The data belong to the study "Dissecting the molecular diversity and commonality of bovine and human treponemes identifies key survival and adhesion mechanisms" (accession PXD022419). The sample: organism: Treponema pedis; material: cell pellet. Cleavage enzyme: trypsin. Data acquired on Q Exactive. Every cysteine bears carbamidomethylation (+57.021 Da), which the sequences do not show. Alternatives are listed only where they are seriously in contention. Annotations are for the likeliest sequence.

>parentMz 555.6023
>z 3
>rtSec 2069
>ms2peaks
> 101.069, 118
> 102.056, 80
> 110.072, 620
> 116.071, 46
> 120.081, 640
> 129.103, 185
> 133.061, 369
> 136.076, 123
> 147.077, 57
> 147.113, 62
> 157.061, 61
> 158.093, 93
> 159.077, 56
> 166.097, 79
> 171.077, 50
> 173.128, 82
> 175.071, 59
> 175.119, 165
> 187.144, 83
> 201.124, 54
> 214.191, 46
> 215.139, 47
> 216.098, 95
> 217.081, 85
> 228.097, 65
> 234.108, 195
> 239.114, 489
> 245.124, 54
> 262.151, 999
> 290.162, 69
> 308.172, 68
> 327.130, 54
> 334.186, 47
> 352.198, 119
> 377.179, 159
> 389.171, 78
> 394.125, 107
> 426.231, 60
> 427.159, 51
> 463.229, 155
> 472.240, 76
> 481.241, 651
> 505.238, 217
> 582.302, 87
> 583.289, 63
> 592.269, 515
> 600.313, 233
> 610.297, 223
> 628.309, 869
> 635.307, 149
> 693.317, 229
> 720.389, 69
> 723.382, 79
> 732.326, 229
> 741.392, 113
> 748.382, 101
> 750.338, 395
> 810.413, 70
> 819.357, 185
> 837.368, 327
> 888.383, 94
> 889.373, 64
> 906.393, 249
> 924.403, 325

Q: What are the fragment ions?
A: 102.056 [immonium E] | 110.072 [immonium H] | 120.081 [immonium F] | 147.077 [SS-28 internal] | 157.061 [SS-18 internal] | 158.093 [y1-17] | 159.077 [GT internal] | 173.128 [LS-28 internal] | 175.071 [SS internal] | 175.119 [y1] | 187.144 [TI-28 internal] | 201.124 [LS internal] | 215.139 [TI internal] | 216.098 [SQ internal] | 239.114 [b2] | 245.124 [y2-17] | 262.151 [y2] | 334.186 [b3-18] | 352.198 [b3] | 377.179 [y3] | 463.229 [b4-18] | 481.241 [b4] | 505.238 [y4] | 592.269 [y5] | 600.313 [a5] | 610.297 [b5-18] | 628.309 [b5] | 693.317 [y6] | 723.382 [b6-18] | 732.326 [y7-18] | 741.392 [b6] | 750.338 [y7] | 810.413 [b7-18] | 819.357 [y8-18] | 837.368 [y8] | 906.393 [y9-18] | 924.403 [y9]

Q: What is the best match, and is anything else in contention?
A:
  HTIEFLSSGTSQDSR (99%)

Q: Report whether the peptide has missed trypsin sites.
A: The peptide contains none.